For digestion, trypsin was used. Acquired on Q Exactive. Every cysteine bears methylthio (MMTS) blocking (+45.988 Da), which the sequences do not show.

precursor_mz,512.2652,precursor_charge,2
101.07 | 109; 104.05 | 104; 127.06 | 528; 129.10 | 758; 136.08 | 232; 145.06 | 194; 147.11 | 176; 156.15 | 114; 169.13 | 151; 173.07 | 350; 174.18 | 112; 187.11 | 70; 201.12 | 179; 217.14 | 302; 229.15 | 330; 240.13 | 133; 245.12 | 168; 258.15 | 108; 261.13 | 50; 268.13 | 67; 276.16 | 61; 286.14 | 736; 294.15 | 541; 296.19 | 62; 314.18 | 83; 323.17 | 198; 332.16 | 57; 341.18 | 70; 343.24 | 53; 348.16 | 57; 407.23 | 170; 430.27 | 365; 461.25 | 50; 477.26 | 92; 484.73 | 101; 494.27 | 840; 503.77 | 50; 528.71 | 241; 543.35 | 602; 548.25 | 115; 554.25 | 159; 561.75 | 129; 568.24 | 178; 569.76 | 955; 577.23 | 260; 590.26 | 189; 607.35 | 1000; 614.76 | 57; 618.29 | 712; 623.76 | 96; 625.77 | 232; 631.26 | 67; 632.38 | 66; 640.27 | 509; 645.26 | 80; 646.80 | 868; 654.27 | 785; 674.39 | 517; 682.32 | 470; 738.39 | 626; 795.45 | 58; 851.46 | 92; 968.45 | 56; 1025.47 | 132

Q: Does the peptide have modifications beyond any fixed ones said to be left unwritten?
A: Yes. Modification list: oxidation on M8.

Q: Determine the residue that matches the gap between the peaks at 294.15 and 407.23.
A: The step is 113.08; leucine or isoleucine (L/I) has residue mass 113.08 and matches it.

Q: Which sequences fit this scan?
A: GDLMISIM[Oxidation]K
How sure: 0.99

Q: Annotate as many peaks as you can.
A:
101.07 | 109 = ?; 104.05 | 104 = immonium M; 127.06 | 528 = ?; 129.10 | 758 = ?; 136.08 | 232 = ?; 145.06 | 194 = a2; 147.11 | 176 = y1; 156.15 | 114 = ?; 169.13 | 151 = ?; 173.07 | 350 = ?; 174.18 | 112 = ?; 187.11 | 70 = ?; 201.12 | 179 = ?; 217.14 | 302 = ?; 229.15 | 330 = ?; 240.13 | 133 = ?; 245.12 | 168 = ?; 258.15 | 108 = a3; 261.13 | 50 = ?; 268.13 | 67 = b3-H2O; 276.16 | 61 = ?; 286.14 | 736 = b3; 294.15 | 541 = y2; 296.19 | 62 = ?; 314.18 | 83 = ?; 323.17 | 198 = ?; 332.16 | 57 = internal MIS; 341.18 | 70 = ?; 343.24 | 53 = y3-CH4SO; 348.16 | 57 = internal SIM[Oxidation]; 407.23 | 170 = y3; 430.27 | 365 = y4-CH4SO; 461.25 | 50 = ?; 477.26 | 92 = ?; 484.73 | 101 = ?; 494.27 | 840 = ?; 503.77 | 50 = ?; 528.71 | 241 = ?; 543.35 | 602 = ?; 548.25 | 115 = ?; 554.25 | 159 = ?; 561.75 | 129 = ?; 568.24 | 178 = ?; 569.76 | 955 = ?; 577.23 | 260 = ?; 590.26 | 189 = ?; 607.35 | 1000 = y5; 614.76 | 57 = ?; 618.29 | 712 = ?; 623.76 | 96 = ?; 625.77 | 232 = ?; 631.26 | 67 = ?; 632.38 | 66 = ?; 640.27 | 509 = ?; 645.26 | 80 = ?; 646.80 | 868 = ?; 654.27 | 785 = ?; 674.39 | 517 = y6-CH4SO; 682.32 | 470 = ?; 738.39 | 626 = y6; 795.45 | 58 = ?; 851.46 | 92 = y7; 968.45 | 56 = ?; 1025.47 | 132 = ?

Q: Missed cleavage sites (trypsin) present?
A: No site was missed.